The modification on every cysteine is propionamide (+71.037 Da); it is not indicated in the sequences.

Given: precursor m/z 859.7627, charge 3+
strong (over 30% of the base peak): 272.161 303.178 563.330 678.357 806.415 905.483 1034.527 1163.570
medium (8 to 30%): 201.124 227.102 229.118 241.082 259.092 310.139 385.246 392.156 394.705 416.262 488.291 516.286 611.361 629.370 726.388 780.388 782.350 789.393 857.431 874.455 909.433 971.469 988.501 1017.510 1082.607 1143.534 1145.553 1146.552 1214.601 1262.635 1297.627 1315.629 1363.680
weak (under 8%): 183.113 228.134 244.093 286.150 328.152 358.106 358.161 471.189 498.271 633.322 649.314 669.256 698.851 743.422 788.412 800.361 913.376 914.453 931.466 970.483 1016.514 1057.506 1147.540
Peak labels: 303.178 -> y2, 416.262 -> y3, 563.330 -> y4, 678.357 -> y5, 806.415 -> y6, 905.483 -> y7, 1034.527 -> y8, 1163.570 -> y9, 1262.635 -> y10, 1363.680 -> y11, 272.161 -> b3, 385.246 -> b4, 516.286 -> b5, 629.370 -> b6, 874.455 -> b8, 931.466 -> b9, 988.501 -> b10, 1214.601 -> b12, 1315.629 -> b13, 286.150 -> y2-NH3, 788.412 -> y6-H2O, 789.393 -> y6-NH3, 394.705 -> y6-H2O++, 1016.514 -> y8-H2O, 1017.510 -> y8-NH3, 1145.553 -> y9-H2O, 1146.552 -> y9-NH3, 498.271 -> b5-H2O, 611.361 -> b6-H2O, 726.388 -> b7-NH3, 857.431 -> b8-NH3, 914.453 -> b9-NH3, 970.483 -> b10-H2O, 971.469 -> b10-NH3, 1297.627 -> b13-H2O, 488.291 -> a5, 183.113 -> internal-TV-H2O, 201.124 -> internal-TV, 227.102 -> internal-PE, 228.134 -> internal-LN, 229.118 -> internal-VE, 241.082 -> internal-EE-H2O, 244.093 -> internal-QD, 259.092 -> internal-EE, 310.139 -> internal-PET-H2O, 328.152 -> internal-PET, 358.161 -> internal-VEE
Top candidate: TGILMLNMGGPETVEEVQDFLQR
Reliability: confident
PTMs: none | Molecular formula: C111H181N29O37S2 | Calculated mass: 2576.2615 Da | Precursor error: +1.9 ppm | Bonds covered: 17 of 22 | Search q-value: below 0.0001 | Taxon: Bos taurus | Measured neutral mass: 2576.266 Da

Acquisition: Species: Bos taurus. Sample details: strain: German Holstein; material: kidney cortex and medulla; medium: total mixed ration, 15% crude protein. Digestion enzyme: trypsin. These spectra were measured on Q Exactive HF.